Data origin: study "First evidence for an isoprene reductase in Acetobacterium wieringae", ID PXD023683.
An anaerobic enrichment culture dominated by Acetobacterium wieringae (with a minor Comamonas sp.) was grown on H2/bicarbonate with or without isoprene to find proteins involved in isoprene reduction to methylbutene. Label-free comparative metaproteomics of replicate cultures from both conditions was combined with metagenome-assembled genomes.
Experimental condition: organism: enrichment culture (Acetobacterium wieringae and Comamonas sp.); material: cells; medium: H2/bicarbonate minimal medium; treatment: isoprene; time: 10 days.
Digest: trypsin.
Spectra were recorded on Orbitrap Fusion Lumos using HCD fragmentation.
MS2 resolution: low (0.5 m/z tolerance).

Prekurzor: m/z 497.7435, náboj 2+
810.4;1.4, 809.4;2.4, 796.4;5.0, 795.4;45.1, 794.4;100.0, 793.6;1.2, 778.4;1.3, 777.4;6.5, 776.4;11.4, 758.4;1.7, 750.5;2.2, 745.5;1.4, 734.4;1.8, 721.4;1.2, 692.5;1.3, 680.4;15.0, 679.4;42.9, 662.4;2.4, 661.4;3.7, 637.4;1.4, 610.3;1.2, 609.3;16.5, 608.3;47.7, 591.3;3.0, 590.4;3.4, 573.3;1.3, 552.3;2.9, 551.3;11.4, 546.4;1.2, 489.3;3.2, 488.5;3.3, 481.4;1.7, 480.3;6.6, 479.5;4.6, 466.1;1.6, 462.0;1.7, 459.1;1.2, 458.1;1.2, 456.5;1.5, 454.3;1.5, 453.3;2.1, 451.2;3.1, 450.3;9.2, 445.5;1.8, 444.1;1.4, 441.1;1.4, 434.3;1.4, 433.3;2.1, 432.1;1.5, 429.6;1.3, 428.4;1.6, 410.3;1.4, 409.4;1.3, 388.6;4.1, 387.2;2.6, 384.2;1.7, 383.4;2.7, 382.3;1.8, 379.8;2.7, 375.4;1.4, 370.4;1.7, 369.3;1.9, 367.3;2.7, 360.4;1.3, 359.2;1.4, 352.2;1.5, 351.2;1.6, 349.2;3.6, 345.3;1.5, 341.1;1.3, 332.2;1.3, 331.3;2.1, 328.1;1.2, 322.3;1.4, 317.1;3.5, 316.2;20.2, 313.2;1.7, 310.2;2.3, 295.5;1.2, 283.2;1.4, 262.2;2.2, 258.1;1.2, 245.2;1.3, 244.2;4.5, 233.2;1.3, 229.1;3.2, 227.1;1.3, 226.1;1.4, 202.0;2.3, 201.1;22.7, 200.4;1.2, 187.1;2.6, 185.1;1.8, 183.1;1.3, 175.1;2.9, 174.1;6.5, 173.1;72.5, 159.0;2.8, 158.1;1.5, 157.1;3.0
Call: SLDAGTTSSR 0.99
Modifications: none
Calculated monoisotopic mass: 993.4727 Da
Precursor error: -0.3 ppm
Share of listed intensity explained: 74%
Bonds covered: 7 of 9
Specificity: one end was not made by the enzyme
What each peak is: 794.4 is y8, 173.1 is a2, 608.3 is y6, 795.4 is y8 13C, 679.4 is y7, 201.1 is b2, 316.2 is b3, 609.3 is y6 13C, 680.4 is y7 13C, 776.4 is y8-H2O, 551.3 is y5, 450.3 is y4, 244.2 is y2-H2O, 661.4 is y7-H2O, 349.2 is y3, 590.4 is y6-H2O, 451.2 is y4 13C, 157.1 is y1-H2O, 552.3 is y5 13C, 387.2 is b4, 262.2 is y2, 433.3 is y4-NH3